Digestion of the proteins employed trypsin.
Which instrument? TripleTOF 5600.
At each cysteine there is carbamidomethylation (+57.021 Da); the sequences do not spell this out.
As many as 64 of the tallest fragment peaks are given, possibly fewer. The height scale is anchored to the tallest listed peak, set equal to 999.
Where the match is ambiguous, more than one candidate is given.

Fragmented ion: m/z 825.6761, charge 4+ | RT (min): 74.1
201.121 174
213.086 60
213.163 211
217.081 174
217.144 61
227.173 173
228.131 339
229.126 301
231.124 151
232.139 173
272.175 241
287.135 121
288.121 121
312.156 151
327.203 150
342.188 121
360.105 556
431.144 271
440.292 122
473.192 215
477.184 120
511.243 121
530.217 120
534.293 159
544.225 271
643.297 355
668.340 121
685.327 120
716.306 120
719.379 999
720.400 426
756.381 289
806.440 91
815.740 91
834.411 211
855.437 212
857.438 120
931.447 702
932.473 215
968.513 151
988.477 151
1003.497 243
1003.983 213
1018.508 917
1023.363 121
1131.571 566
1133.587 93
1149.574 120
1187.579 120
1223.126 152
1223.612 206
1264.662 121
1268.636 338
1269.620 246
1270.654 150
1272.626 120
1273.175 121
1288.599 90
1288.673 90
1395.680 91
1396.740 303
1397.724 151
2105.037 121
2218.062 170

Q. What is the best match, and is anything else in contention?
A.
1. VADEDLIVLNLVYETTDKHLSPDGQYVPR | 99%

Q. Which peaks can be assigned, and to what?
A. 719.379 -> y_6; 1018.508 -> y_9; 931.447 -> y_8; 1131.571 -> y_10; 360.105 -> internal-DED; 643.297 -> b_6; 1268.636 -> y_11; 1396.740 -> y_12; 756.381 -> b_7; 431.144 -> internal-ADED; 1003.497 -> y_17(2+); 272.175 -> y_2; 473.192 -> internal-DEDL; 855.437 -> b_8; 834.411 -> y_7; 217.081 -> internal-TD; 534.293 -> y_4; 1223.126 -> y_21(2+); 968.513 -> b_9; 327.203 -> internal-VLN; 2105.037 -> y_18; 530.217 -> b_5; 857.438 -> y_15(2+); 815.740 -> y_21(3+); 213.086 -> internal-PD

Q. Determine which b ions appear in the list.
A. b5, b6, b7, b8 and b9.

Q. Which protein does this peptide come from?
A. Anterior gradient 2 (agr2, A0A060XSU3), residues 95 to 123.

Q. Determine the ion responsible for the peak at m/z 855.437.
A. mz=855.437; ion=b_8; description=the first 8 residues (VADEDLIV), charge 1+

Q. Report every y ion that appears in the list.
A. y2, y4, y6, y7, y8, y9, y10, y11, y12, y15, y17, y18 and y21.